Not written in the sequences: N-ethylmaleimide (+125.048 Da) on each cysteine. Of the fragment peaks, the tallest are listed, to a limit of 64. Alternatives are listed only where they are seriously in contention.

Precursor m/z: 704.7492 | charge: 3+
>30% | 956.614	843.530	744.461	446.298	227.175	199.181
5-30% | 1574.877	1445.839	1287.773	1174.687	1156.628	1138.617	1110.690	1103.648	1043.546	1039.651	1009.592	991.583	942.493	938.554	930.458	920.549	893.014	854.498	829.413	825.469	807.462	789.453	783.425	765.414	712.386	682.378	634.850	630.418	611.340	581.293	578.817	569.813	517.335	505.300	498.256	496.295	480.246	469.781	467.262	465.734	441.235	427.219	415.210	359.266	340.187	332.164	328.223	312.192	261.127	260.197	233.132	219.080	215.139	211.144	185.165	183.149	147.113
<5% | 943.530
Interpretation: LLTPIESALAM(+15.99)LVNLASVLK (prob. 99%)
Molecular formula: C96H170N22O28S
Calculated mass: 2111.2276 Da
Error: -0.8 ppm
Bonds covered: 16 of 19
Peak labels: 147.113 = y1; 260.197 = y2; 359.266 = y3; 446.298 = y4; 517.335 = y5; 630.418 = y6; 744.461 = y7; 843.530 = y8; 956.614 = y9; 1103.648 = y10; 1174.687 = y11; 1287.773 = y12; 1445.839 = y14; 1574.877 = y15; 893.014 = y17^2; 943.530 = y18^2; 227.175 = b2; 328.223 = b3; 825.469 = b8; 938.554 = b9; 1009.592 = b10; 1156.628 = b11; 215.139 = y4-NH3^2; 1039.651 = y10-CH4SO; 1110.690 = y11-CH4SO; 807.462 = b8-H2O; 920.549 = b9-H2O; 991.583 = b10-H2O; 1138.617 = b11-H2O; 199.181 = a2; 183.149 = int. PI-CO; 211.144 = int. PI; 219.080 = int. AM(+15.99); 233.132 = int. M(+15.99)L-CO; 261.127 = int. M(+15.99)L; 312.192 = int. LTP; 332.164 = int. LAM(+15.99); 340.187 = int. PIE; 427.219 = int. PIES; 441.235 = int. TPIE; 498.256 = int. PIESA; 611.340 = int. PIESAL

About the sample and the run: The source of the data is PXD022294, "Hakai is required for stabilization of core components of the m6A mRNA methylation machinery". The sample was obtained from Drosophila melanogaster. Sample details: strain: S2R+; material: cells; genotype: control knockdown (lacZ dsRNA). Proteolysis was carried out with trypsin. Peptides were fragmented with HCD and the spectra were recorded on Q Exactive Plus.